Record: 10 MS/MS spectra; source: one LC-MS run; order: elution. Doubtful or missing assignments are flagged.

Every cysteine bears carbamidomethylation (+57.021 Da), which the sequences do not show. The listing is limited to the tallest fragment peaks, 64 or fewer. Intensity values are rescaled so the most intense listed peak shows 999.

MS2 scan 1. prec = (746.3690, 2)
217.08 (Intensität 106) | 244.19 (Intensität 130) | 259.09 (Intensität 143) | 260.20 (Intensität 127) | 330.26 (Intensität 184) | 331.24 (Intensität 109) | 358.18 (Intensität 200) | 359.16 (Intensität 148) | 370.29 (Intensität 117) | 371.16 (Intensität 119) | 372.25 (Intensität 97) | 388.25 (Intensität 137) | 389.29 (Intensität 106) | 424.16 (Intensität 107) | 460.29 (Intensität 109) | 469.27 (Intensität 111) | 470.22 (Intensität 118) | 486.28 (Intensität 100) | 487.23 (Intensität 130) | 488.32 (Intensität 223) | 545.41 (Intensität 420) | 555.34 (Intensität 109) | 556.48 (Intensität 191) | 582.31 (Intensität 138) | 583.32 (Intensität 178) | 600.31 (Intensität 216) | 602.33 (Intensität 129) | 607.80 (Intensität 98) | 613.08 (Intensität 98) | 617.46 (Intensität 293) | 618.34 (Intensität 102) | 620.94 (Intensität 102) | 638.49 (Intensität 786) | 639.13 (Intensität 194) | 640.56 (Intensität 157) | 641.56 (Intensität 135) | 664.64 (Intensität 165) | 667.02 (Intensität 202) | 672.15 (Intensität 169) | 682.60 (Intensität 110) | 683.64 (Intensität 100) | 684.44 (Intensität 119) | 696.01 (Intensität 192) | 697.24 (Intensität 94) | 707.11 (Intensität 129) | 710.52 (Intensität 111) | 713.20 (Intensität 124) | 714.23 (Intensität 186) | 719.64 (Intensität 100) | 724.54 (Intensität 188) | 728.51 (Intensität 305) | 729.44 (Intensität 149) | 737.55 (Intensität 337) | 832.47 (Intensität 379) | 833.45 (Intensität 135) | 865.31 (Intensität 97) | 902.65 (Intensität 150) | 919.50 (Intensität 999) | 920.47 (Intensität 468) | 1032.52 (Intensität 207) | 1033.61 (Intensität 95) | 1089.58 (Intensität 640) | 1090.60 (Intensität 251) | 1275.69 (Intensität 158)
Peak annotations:
y4 488.32
y5 617.46
y7 832.47
y8 919.50
y9 1032.52
y10 1089.58
y10^2+ 545.41
y12 1275.69
y12^2+ 638.49
y13^2+ 696.01
b2 217.08
y5-NH3 600.31
b6-H2O 555.34
b5 or y8^2+ 460.29
precursor-H2O^2+ 737.55
y5 isotope 618.34
y7 isotope 833.45
y8 isotope 920.47
y9 isotope 1033.61
y10 isotope 1090.60
Peptide call: TDGEGLSSKEEIAR, 0.99
Calculated monoisotopic mass: 1490.7213 Da
Explained intensity: 51%

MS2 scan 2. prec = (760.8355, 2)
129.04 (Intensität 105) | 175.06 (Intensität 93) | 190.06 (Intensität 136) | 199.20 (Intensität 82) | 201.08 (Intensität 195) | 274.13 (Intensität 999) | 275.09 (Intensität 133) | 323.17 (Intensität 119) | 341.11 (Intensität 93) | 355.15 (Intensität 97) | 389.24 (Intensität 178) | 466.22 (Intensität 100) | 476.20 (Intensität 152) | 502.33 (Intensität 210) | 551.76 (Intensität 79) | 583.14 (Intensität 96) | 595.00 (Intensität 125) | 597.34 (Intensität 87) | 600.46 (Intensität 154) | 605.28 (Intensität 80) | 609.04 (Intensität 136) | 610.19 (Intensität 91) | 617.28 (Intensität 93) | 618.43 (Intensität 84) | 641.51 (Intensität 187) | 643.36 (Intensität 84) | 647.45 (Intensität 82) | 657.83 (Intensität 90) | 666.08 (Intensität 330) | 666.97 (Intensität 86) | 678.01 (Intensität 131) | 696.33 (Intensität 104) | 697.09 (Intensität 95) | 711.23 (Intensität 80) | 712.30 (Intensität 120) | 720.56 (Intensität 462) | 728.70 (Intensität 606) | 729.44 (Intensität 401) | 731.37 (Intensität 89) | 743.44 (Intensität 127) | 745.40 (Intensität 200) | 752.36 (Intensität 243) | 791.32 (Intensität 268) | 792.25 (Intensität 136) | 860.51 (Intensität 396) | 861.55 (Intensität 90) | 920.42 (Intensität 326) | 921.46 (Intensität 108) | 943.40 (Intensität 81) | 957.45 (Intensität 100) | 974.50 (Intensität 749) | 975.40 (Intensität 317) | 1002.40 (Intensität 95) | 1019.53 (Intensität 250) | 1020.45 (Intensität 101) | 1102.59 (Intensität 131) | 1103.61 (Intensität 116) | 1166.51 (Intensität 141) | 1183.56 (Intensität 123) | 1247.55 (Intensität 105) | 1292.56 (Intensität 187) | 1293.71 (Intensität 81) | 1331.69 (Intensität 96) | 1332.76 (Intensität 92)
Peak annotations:
y1 175.06
y2 274.13
y3 389.24
y4 502.33
y5 617.28
y6 745.40
y7 860.51
y8 974.50
y9 1102.59
y9^2+ 551.76
y10^2+ 609.04
y11 1331.69
b1 190.06
b8 1019.53
b10 1247.55
y8-NH3 957.45
b5-H2O 643.36
b8-NH3 1002.40
y7 isotope 861.55
y8 isotope 975.40
b8 isotope 1020.45
y9 isotope 1103.61
y11 isotope 1332.76
Peptide call: [Acetyl]-M[Oxidation]DNKNDQDIDVR, 0.99
Calculated monoisotopic mass: 1519.6573 Da
Explained intensity: 43%

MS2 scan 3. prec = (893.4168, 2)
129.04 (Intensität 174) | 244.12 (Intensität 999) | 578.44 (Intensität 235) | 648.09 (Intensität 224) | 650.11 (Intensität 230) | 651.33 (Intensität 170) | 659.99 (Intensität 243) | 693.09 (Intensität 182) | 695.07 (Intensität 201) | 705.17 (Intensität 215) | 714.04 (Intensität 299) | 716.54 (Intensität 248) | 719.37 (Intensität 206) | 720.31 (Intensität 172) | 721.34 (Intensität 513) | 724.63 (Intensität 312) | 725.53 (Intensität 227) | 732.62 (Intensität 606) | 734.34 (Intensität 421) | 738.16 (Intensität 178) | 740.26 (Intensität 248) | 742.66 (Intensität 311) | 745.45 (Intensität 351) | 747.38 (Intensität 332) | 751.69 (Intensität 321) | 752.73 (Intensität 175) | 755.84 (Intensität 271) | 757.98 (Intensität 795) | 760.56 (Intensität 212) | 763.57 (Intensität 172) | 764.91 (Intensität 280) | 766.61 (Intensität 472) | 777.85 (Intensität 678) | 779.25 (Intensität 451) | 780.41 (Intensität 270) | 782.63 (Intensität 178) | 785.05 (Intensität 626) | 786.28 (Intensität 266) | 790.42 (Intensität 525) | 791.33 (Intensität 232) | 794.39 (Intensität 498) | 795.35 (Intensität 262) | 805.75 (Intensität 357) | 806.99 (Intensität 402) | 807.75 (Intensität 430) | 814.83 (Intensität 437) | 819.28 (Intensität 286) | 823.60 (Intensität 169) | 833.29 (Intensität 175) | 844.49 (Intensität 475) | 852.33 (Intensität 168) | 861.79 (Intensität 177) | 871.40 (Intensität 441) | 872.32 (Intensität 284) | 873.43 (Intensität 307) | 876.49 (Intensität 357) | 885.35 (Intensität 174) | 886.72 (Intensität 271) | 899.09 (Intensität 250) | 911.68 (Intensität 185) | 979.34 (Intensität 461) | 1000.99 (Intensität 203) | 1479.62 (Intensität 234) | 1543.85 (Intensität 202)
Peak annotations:
y2 244.12
y8 844.49
y1-H2O 129.04
Peptide call: VNM[Oxidation]ACVNHETGVVDPK, 0.50; alternatively RSGGYGSGGGGGGRGYGGGGR, 0.05
The evidence is split between these peptides.

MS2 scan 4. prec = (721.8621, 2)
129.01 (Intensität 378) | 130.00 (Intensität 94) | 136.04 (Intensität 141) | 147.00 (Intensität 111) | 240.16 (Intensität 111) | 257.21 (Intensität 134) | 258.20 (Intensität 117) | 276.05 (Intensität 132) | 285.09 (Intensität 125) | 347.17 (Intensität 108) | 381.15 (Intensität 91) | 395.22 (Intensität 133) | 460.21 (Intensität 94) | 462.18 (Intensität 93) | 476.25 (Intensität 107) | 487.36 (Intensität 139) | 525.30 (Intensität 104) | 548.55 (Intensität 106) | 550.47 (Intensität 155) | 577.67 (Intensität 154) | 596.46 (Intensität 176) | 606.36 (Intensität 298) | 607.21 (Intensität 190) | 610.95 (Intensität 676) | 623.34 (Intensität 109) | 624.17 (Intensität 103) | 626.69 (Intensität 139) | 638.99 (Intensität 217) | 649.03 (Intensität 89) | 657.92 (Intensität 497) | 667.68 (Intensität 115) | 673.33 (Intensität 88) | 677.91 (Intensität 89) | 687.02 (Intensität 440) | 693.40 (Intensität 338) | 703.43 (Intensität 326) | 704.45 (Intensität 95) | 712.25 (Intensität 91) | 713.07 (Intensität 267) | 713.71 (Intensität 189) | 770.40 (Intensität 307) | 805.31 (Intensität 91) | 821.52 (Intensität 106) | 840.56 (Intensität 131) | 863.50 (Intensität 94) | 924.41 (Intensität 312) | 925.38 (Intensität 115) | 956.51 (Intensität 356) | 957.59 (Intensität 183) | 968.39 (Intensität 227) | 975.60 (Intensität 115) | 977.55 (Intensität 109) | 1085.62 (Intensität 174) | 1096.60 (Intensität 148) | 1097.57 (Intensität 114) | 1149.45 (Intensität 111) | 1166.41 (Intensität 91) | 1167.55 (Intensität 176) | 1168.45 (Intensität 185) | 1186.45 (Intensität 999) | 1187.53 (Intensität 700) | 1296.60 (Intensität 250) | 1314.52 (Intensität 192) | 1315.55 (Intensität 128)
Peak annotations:
y1 147.00
y2 276.05
y3 347.17
y4 476.25
y5 623.34
y6 770.40
y8 956.51
y9 1085.62
y10 1186.45
y11 1314.52
y11^2+ 657.92
b2 257.21
b4 487.36
b6 673.33
b9 1096.60
b10 1167.55
b11 1296.60
y1-H2O 129.01
y5-NH3 606.36
y10-H2O 1168.45
b2-NH3 240.16
b10-H2O 1149.45
b11^2+ or y11-H2O^2+ 649.03
precursor-H2O^2+ 713.07
y8 isotope 957.59
b9 isotope 1097.57
y10 isotope 1187.53
y11 isotope 1315.55
Peptide call: KKTEGEFFEAEK, 0.99
Calculated monoisotopic mass: 1441.7089 Da
Explained intensity: 52%

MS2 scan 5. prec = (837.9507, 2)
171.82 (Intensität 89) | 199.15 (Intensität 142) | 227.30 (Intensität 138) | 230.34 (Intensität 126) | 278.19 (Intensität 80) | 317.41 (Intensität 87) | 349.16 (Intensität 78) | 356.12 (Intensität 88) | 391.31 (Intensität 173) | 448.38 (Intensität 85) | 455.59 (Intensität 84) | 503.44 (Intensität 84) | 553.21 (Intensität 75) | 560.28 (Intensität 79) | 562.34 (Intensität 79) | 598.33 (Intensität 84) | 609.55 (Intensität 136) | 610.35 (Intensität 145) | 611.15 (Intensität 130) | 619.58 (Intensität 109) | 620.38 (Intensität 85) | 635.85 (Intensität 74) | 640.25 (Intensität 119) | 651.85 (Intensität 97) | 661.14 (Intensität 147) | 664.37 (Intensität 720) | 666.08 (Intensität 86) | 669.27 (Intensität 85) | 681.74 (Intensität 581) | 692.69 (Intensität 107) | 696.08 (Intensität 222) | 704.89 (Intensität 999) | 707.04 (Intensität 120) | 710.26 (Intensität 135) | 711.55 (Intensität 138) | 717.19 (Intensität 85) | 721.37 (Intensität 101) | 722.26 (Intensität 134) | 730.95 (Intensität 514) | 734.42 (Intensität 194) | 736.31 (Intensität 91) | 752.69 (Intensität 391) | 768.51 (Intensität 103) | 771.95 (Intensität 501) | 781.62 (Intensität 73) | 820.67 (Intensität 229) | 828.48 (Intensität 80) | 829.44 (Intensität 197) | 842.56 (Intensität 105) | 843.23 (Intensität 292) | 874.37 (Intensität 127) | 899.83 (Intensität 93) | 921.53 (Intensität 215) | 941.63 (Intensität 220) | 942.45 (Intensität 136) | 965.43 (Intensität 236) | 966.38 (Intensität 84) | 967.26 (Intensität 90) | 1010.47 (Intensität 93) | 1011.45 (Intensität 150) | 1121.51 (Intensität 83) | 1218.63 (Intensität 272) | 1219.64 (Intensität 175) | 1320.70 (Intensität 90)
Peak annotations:
y9 820.67
y10 921.53
y12 1121.51
y13 1218.63
y16^2+ 781.62
b2 227.30
b3 356.12
a2 199.15
y13 isotope 1219.64
Peptide call: ILETPSLTAEGSSGGKK, 0.98
Calculated monoisotopic mass: 1673.8836 Da
Explained intensity: 13%

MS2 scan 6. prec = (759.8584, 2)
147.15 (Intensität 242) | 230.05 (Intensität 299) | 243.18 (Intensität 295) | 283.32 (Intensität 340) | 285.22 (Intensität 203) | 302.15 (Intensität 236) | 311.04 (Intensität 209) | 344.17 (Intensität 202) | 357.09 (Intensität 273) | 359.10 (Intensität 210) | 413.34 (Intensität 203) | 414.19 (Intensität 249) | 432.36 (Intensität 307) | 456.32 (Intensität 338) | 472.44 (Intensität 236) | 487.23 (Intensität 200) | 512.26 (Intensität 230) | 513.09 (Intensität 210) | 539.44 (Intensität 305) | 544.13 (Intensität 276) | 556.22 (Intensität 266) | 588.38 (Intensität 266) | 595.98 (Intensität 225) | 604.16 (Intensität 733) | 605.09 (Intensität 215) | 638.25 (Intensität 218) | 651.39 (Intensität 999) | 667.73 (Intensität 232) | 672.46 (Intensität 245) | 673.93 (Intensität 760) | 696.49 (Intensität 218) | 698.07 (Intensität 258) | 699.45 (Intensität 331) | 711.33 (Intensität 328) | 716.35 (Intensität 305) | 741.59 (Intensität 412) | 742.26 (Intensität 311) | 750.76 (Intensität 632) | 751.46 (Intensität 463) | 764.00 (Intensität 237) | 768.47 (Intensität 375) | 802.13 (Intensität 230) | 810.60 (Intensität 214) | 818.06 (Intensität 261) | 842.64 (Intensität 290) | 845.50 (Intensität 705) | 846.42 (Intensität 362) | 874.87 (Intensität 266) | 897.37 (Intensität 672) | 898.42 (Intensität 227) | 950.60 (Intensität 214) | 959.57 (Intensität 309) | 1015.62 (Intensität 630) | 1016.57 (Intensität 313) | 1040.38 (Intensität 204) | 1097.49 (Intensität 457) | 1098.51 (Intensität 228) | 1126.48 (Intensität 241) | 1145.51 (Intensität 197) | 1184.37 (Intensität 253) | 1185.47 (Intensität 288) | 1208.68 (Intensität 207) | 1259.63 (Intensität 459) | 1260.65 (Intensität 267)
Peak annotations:
y1 147.15
y4 432.36
y6 588.38
y7 716.35
y8 845.50
y10 1015.62
y12 1259.63
y3-H2O 285.22
b2-NH3 243.18
b3-H2O 357.09
b4-NH3 487.23
b5-NH3 544.13
y4-H2O or y8-H2O^2+ 414.19
precursor-H2O^2+ 750.76
y8 isotope 846.42
y10 isotope 1016.57
y12 isotope 1260.65
Peptide call: QMDEGLEQGVEGVK, 0.99
Calculated monoisotopic mass: 1517.7032 Da
Explained intensity: 29%

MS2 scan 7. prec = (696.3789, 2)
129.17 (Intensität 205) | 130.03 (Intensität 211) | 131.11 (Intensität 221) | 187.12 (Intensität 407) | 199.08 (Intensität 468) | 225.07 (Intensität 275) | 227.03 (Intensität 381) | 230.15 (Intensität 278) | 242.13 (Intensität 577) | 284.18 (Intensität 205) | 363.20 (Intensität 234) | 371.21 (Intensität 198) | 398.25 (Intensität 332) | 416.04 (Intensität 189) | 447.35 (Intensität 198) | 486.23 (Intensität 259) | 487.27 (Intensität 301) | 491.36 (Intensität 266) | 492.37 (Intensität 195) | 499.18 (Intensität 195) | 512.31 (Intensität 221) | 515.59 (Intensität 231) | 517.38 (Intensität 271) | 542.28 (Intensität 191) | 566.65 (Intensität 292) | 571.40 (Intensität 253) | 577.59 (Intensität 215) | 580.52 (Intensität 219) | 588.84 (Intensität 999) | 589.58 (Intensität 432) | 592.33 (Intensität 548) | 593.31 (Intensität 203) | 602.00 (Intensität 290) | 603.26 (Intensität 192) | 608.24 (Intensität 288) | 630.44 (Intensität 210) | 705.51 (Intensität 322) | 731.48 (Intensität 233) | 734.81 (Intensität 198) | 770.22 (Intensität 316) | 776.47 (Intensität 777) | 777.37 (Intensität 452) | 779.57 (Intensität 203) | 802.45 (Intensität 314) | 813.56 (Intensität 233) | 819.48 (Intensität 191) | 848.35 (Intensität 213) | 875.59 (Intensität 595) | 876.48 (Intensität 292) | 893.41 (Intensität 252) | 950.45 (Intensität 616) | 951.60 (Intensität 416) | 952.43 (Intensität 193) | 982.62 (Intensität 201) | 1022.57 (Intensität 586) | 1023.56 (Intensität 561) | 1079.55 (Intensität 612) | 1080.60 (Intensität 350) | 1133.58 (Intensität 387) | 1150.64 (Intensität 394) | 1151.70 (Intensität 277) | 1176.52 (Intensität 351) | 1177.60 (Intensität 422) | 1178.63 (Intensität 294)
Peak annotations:
y3 363.20
y5 491.36
y6 592.33
y7 705.51
y8 776.47
y9 875.59
y10 1022.57
y11 1150.64
b2 242.13
b4 517.38
y1-H2O 129.17
b2-NH3 225.07
y6 isotope 593.31
y8 isotope 777.37
y9 isotope 876.48
y11 isotope 1151.70
Peptide call: LQQFVAITGASEK, 0.99
Calculated monoisotopic mass: 1390.7456 Da
Explained intensity: 30%
Protein match: Defective in cullin neddylation protein (At3g12760, Q9LTV9)
Location: 12-24

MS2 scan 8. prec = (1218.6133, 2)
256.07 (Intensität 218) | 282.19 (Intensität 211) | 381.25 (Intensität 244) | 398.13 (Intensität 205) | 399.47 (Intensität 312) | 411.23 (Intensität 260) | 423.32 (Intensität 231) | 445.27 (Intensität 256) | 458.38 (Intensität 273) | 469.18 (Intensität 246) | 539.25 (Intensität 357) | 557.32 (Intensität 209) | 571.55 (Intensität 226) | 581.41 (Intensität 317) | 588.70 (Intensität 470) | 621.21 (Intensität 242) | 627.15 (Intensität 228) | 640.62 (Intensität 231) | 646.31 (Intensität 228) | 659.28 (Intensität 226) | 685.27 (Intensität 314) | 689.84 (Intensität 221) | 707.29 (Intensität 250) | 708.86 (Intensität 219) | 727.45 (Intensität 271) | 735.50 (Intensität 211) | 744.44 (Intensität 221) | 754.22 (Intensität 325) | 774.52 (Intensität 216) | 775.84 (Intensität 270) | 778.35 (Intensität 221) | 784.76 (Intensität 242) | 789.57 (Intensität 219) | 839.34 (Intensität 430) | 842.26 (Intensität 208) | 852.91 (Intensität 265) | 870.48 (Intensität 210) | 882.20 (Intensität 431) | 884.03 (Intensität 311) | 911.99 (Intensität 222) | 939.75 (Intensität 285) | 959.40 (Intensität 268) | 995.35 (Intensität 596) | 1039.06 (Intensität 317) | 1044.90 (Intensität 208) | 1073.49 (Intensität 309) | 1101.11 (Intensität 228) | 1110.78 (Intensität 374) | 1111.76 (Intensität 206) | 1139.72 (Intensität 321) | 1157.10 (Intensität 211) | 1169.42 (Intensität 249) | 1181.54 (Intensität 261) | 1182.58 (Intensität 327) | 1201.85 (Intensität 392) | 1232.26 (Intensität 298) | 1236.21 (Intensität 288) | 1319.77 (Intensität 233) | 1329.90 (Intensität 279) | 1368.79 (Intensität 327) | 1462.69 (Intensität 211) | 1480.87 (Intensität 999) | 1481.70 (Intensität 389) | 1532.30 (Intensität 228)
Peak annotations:
y3 381.25
y5 581.41
y9 995.35
y10 1110.78
y11 1181.54
y12^2+ 627.15
y14 1480.87
b8 744.44
y14-H2O 1462.69
b3-NH3 282.19
b4-NH3 411.23
b8-NH3 727.45
y8 or y17^2+ 882.20
y10 isotope 1111.76
y14 isotope 1481.70
Peptide call: QAVESGTALVLDAADLDADTVFSK, 0.90
Calculated monoisotopic mass: 2435.2068 Da
Explained intensity: 29%

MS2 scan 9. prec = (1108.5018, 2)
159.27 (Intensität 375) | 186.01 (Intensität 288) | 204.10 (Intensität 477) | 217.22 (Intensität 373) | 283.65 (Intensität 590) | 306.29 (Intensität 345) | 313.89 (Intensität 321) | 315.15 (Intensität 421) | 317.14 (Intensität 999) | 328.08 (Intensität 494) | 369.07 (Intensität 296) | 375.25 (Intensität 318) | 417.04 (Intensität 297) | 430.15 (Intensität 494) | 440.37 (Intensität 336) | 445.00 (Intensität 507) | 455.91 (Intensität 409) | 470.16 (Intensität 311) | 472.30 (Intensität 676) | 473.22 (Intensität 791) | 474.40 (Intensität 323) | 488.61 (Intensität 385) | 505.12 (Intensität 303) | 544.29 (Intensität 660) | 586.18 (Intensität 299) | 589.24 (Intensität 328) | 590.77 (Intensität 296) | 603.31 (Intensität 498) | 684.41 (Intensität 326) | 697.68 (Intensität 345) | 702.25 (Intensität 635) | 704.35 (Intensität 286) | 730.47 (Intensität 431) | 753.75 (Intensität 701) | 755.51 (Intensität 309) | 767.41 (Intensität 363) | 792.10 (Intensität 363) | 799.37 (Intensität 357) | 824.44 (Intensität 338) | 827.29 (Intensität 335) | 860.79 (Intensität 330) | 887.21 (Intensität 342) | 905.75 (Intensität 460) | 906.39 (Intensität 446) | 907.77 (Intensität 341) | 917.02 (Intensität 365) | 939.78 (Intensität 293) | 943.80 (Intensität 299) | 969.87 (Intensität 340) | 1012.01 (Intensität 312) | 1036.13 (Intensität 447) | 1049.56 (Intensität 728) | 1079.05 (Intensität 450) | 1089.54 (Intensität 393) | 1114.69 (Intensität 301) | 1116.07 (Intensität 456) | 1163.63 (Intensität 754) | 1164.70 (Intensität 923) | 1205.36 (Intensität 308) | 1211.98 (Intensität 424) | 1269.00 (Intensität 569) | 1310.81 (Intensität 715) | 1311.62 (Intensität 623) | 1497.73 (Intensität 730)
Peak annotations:
y2 204.10
y3 317.14
y5 473.22
y6 544.29
y7 730.47
y12 1163.63
y13 1310.81
b4 375.25
b8 906.39
y2-H2O 186.01
b7-H2O 702.25
y5 isotope 474.40
y13 isotope 1311.62
Peptide call: GTDTMDVWFDSGSSWAGVLGK, 0.90
Calculated monoisotopic mass: 2214.9892 Da
Explained intensity: 26%

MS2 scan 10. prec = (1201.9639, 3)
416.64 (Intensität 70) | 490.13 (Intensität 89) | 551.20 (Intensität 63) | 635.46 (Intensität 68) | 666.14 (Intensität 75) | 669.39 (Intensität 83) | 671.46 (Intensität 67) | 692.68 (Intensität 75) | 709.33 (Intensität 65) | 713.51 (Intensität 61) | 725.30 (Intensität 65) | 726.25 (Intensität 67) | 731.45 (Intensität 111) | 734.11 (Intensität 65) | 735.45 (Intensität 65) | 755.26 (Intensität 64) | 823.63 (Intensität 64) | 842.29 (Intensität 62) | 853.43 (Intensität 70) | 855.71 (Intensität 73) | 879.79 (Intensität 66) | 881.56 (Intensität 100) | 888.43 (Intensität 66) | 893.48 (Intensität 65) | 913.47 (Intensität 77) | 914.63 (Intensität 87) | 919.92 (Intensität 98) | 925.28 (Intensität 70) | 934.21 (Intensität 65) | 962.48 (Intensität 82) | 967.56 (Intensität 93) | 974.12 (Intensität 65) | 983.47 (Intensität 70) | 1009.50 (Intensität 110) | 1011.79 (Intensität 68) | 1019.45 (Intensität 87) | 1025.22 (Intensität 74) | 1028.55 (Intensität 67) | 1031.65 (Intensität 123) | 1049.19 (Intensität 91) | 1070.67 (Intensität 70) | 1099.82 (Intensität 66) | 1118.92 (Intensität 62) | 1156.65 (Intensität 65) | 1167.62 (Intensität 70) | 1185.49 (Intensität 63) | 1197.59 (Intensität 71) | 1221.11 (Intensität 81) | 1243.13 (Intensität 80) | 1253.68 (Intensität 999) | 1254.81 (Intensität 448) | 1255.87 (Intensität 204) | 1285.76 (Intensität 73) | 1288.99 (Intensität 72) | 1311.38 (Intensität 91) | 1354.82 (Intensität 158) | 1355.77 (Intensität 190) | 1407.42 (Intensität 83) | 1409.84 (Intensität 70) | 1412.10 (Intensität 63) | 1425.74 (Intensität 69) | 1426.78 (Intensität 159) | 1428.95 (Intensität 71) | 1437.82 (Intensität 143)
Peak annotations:
y8 914.63
y9 1028.55
y10 1099.82
y11 1156.65
y12 1253.68
y13 1354.82
y14 1425.74
y29^2+ 1426.78
b18^2+ 934.21
b19^2+ 983.47
b20^2+ 1019.45
b30^2+ 1437.82
b8-H2O 881.56
y12 isotope 1254.81
Peptide call: VM[Oxidation]DFGSVFLPSPTKGDTAVAAAATPGANIAELIISR, 0.90
Calculated monoisotopic mass: 3602.8654 Da
Explained intensity: 39%
Protein match: Ribonuclease TUDOR 2 (TSN2, Q9FLT0)
Location: 479-514

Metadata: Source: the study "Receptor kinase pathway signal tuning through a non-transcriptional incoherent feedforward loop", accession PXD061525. The sample material stems from Arabidopsis thaliana. Anti-GFP immunoprecipitation of MAKR5-GFP, SDS-PAGE, in-gel trypsin digestion (5 lane slices for shotgun, or MAKR5 band for phospho analysis); nano-LC C18 on an Orbitrap Fusion, DDA top speed, HCD, ion-trap MS2. Experimental condition: treatment: CLE45 peptide; material: roots; dose: 20 nM; time: 3 h treatment; extract: anti-GFP immunoprecipitate, gel lane 15-250 kDa. Digestion protease: trypsin. Acquired on Orbitrap Fusion. The fragment scans are low resolution (about ±0.5 m/z).